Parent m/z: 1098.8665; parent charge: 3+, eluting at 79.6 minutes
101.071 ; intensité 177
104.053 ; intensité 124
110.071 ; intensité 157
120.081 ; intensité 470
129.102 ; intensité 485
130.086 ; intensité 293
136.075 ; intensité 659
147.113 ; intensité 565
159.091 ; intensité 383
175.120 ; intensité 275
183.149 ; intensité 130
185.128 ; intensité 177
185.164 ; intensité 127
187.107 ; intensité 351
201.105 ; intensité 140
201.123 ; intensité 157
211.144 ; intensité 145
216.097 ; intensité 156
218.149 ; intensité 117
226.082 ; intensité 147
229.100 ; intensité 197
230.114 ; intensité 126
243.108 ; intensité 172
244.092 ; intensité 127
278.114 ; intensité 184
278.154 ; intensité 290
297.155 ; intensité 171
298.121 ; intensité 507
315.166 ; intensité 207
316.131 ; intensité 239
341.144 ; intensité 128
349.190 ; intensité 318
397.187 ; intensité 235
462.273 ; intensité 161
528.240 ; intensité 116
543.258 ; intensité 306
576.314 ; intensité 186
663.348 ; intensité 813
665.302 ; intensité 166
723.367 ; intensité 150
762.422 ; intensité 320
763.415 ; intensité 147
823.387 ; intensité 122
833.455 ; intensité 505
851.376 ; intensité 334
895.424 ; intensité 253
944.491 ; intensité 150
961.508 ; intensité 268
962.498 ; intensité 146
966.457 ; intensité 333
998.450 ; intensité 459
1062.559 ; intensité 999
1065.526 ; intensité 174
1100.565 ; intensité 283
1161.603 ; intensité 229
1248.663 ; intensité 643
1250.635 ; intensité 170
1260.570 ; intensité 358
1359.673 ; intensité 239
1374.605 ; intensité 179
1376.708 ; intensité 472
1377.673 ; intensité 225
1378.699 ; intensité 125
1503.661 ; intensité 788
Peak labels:
ion	m/z
y1	147.113
y2	278.154
y3	349.190
y4	462.273
y5	576.314
y6	663.348
y7	762.422
y8	833.455
y9	961.508
y10	1062.559
y12	1248.663
y13	1376.708
b5	528.240
b6	665.302
b7	851.376
b8	998.450
b10	1260.570
b11	1374.605
b12	1503.661
y1-H2O	129.102
y1-NH3	130.086
y9-NH3	944.491
y13-NH3	1359.673
a2	187.107
a7	823.387
internal LA	185.128
internal PM-CO	201.105
internal VT	201.123
internal QS	216.097
internal NE-H2O	226.082
internal PM	229.100
internal TQ	230.114
internal QN	243.108
internal NE	244.092
internal YN	278.114
internal SVQ-H2O	297.155
internal PMS-H2O	298.121
internal SVQ	315.166
internal PMS	316.131
internal NEP	341.144
internal PMSVQ	543.258
immonium Q	101.071
immonium M	104.053
immonium H	110.071
immonium F	120.081
immonium Y	136.075
immonium W	159.091
Best hit: VDAQNHWFVYNEPMSVQSVTQAVSNLAMK with an M+1 precursor
How sure: 0.99
Runners-up: none found
Chemical formula: C145H221N39O45S2 | Theoretical neutral mass: 3292.5645 Da | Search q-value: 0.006 | Neutral mass: 3293.578 Da (M+1 peak) | Order not fixed by the main ion series: V1-N5, V9-Y10, P13-V16, S18-V19

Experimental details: organism=Halichondria panicea. Digestion: trypsin. For these measurements the instrument was Q Exactive Plus and fragmentation was done by HCD.